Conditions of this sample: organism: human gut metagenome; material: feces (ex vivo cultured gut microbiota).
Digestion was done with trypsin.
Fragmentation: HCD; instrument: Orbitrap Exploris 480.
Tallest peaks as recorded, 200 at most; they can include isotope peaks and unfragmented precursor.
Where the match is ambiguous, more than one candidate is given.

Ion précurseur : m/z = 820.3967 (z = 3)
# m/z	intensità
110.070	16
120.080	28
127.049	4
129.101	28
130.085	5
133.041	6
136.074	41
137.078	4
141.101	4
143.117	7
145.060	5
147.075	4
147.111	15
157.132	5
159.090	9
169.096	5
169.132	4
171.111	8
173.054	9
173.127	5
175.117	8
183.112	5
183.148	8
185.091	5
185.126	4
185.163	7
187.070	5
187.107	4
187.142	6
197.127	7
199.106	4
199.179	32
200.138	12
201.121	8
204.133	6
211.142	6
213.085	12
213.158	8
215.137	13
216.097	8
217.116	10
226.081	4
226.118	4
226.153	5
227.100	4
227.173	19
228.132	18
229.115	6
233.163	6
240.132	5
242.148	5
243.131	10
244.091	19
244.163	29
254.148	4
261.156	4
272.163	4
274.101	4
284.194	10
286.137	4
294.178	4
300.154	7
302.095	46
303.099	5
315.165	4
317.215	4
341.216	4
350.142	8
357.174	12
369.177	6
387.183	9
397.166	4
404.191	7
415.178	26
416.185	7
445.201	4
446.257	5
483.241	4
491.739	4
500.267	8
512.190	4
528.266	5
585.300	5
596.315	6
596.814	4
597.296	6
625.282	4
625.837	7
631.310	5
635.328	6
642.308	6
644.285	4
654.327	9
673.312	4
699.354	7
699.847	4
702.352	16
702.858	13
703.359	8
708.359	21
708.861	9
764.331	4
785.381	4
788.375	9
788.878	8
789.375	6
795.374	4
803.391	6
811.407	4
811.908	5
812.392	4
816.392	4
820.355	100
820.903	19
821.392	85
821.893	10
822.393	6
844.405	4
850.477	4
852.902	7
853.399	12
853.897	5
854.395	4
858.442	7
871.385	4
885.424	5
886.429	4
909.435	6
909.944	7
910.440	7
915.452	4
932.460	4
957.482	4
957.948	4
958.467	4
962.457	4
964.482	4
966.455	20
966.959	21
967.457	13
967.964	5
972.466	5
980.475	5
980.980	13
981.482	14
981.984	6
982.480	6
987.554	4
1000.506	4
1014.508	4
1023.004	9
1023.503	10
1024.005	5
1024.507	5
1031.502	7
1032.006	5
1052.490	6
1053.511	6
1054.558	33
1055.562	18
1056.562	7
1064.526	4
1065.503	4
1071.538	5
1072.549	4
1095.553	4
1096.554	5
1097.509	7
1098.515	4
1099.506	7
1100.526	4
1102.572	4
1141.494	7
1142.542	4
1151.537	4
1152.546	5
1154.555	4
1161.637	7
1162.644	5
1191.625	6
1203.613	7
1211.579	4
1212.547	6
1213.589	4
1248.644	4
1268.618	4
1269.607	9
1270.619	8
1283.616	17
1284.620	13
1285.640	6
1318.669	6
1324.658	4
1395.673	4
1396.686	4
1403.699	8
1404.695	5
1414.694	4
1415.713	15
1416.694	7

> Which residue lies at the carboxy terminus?
Lysine [K].

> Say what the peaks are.
147.111: y1 +K; 244.163: y2 +P; 404.191: y3 +C[+57.0215]; 631.310: y6 +GGL; 858.442: y8 +NL; 1054.558: y10 +PV; 1191.625: y11 +H; 596.315: y11^2; 1403.699: y13 +PD; 702.352: y13^2; 788.375: y15^2 +GD; 852.902: y16^2 +E; 909.435: y17^2 +L; 966.455: y18^2 +N; 1023.004: y19^2 +I; 173.054: b2 +N[+0.9840]G; 302.095: b3 +E; 415.178: b4 +L; 528.266: b5 +I; 642.308: b6 +N; 129.101: y1-H2O; 130.085: y1-NH3; 226.153: y2-H2O; 957.948: y18-NH3^2; 397.166: b4-H2O; 625.282: b6-NH3; 1099.506: b21-H2O^2; 145.060: a2; 274.101: a3; 387.183: a4; 500.267: a5; 228.132: internal LGG; 300.154: internal GEL; 341.216: internal LIN; 350.142: internal PDH; 357.174: internal NLE; 110.070: imm H; 133.041: imm C(cam); 303.099: b3+i; 416.185: b4+i; 596.814: y11^2+i; 702.858: y13^2+i; 703.359: y13^2+2i; 788.878: y15^2+i; 789.375: y15^2+2i; 853.399: y16^2+i; 853.897: y16^2+2i; 854.395: y16^2+3i; 909.944: y17^2+i; 910.440: y17^2+2i; 966.959: y18^2+i; 967.457: y18^2+2i; 967.964: y18^2+3i; 1023.503: y19^2+i; 1024.005: y19^2+2i; 1024.507: y19^2+3i; 1055.562: y10+i; 1056.562: y10+2i; 1404.695: y13+i

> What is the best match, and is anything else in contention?
  N[+0.9840]GELINLEGDPDHPVNLGGLC[+57.0215]PK (0.98)

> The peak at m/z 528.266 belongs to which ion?
Ion b5 is the peak at m/z 528.266: the first 5 residues (NGELI), charge 1+.